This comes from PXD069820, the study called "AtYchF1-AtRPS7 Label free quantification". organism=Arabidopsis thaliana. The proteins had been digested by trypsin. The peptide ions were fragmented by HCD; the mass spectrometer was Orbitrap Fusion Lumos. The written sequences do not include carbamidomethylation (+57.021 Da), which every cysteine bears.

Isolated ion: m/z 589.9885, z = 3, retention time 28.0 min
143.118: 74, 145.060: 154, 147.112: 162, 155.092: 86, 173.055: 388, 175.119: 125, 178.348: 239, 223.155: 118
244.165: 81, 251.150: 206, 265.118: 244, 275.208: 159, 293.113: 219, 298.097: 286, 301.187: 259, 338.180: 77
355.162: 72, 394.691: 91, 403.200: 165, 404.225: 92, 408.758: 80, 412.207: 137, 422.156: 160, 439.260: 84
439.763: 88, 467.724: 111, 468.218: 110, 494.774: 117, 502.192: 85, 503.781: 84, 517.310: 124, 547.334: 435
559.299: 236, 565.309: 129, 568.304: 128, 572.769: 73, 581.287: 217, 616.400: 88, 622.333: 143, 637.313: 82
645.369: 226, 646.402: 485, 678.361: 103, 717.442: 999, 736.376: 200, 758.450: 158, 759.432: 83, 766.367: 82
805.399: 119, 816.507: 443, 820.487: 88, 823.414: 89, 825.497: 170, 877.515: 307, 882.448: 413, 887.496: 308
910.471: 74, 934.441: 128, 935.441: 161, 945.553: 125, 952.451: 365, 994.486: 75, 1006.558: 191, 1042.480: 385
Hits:
1. HLSLNGNSEVAVFRPK | near certain
Formula: C78H126N24O23
Precursor error: +0.5 ppm
Assignments: {"147.112": "y1", "223.155": "a2", "244.165": "y2", "251.150": "b2", "338.180": "b3", "403.200": "b8-H2O++", "408.758": "y7++", "412.207": "b8++", "467.724": "b9-H2O++", "468.218": "b9-NH3++", "547.334": "y4", "565.309": "b5", "622.333": "b6", "646.402": "y5", "717.442": "y6", "736.376": "b7", "805.399": "b8-H2O", "816.507": "y7", "823.414": "b8", "934.441": "b9-H2O", "945.553": "y8", "952.451": "b9"}
Likely also present: YEELQITAGR, 2+, precursor 590.30. Ions: y1 175.119, b2 293.113, y4 404.225, b3 422.156, y5 517.310, y6 645.369, y7 758.450, y8 887.496